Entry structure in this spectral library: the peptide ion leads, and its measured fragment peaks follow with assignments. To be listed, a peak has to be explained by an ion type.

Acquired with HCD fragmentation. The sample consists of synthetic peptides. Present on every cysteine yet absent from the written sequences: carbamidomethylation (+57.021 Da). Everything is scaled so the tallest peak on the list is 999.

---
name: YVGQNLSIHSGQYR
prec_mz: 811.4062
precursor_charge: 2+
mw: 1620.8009
moz: [110.071,136.075,145.060,175.119,235.144,523.264,610.291,747.351,947.467,1060.548,1174.589,1359.668]
I: [749,999,387,579,782,363,459,526,995,385,606,457]
annotation: ["H immonium","Y immonium","int. SG","y_1+","a_2+","y_4+","y_5+","y_6+","y_8+","y_9+","y_10+","y_12+"]
Probability: 99%

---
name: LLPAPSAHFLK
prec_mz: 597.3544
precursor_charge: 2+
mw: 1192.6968
moz: [110.071,120.081,129.102,130.086,141.102,147.113,169.097,185.092,199.180,211.143,227.175,260.196,282.180,285.132,324.228,391.219,393.187,400.225,407.263,435.744,475.264,484.271,540.255,540.814,544.324,561.277,615.359,653.339,702.390,781.438,799.444,870.481,949.526,967.534]
I: [26,22,24,14,350,42,416,11,403,11,129,24,22,14,22,29,35,844,36,95,16,426,80,26,54,49,44,97,83,37,999,148,15,455]
annotation: ["H immonium","F immonium","y_1-H2O+","y_1-NH3+","int. PA-CO","y_1+","int. PA","int. PS","a_2+","int. LP","b_2+","y_2+","int. LPA","int. HF","b_3+","y_7-H2O++","int. PSAH","y_7++","y_3+","y_8++","y_9-H2O++","y_9++","int. PSAHF","y_10++","y_4+","int. PAPSAH","y_5+","int. PSAHFL","y_6+","y_7-H2O+","y_7+","y_8+","y_9-H2O+","y_9+"]
Probability: 99%